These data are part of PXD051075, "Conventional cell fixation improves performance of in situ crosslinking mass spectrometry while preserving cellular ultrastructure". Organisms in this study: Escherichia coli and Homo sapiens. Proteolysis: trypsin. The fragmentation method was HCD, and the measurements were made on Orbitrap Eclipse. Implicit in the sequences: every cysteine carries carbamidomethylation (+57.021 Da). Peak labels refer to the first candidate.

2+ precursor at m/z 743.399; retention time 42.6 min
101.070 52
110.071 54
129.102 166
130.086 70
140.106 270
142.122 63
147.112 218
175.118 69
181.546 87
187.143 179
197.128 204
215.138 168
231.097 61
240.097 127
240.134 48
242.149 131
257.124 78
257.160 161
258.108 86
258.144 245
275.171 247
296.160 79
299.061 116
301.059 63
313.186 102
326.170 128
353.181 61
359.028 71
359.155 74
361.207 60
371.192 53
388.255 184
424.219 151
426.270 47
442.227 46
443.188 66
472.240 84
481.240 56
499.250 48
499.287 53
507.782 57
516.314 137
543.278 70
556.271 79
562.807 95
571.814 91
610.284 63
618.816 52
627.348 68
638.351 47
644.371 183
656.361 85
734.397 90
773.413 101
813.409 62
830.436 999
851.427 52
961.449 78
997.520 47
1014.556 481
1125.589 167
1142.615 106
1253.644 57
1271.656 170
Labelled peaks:
ion	m/z
y1+ +K	147.112
y2+ +Q	275.171
y3+ +I	388.255
y4+ +Q	516.314
y5+ +Q	644.371
y6+ +E	773.413
y7+ +G	830.436
y8+ +K[Propionyl]	1014.556
y8++	507.782
y9+ +Q	1142.615
y9++	571.814
y10+ +E	1271.656
b2+ +LT	215.138
b4+ +EQ	472.240
b5+ +K[Propionyl]	656.361
y1-H2O+	129.102
y1-NH3+	130.086
y2-H2O+	257.160
y2-NH3+	258.144
y4-NH3+	499.287
y5-NH3+	627.348
y7-NH3+	813.409
y9-NH3+	1125.589
y9-H2O++	562.807
y10-H2O+	1253.644
b2-H2O+	197.128
b3-H2O+	326.170
b5-H2O+	638.351
a2+	187.143
precursor-H2O++	734.397
int TE	231.097
int EQ-H2O	240.097
int K[Propionyl]G	242.149
int QQ	257.124
int EQ	258.108
int QK[Propionyl]	313.186
int K[Propionyl]GE-H2O	353.181
int TEQ	359.155
int K[Propionyl]GE	371.192
int EQK[Propionyl]-H2O	424.219
int EQK[Propionyl]	442.227
int GEQQ	443.188
int EQK[Propionyl]G	499.250
int TEQK[Propionyl]	543.278
imm Q	101.070
Best candidate: LTEQK[Propionyl]GEQQIQK (good)
Elemental formula: C63H108N18O23 | Share of listed intensity explained: 81% | Organism: Homo sapiens | Residues the ladder does not order: L1-T2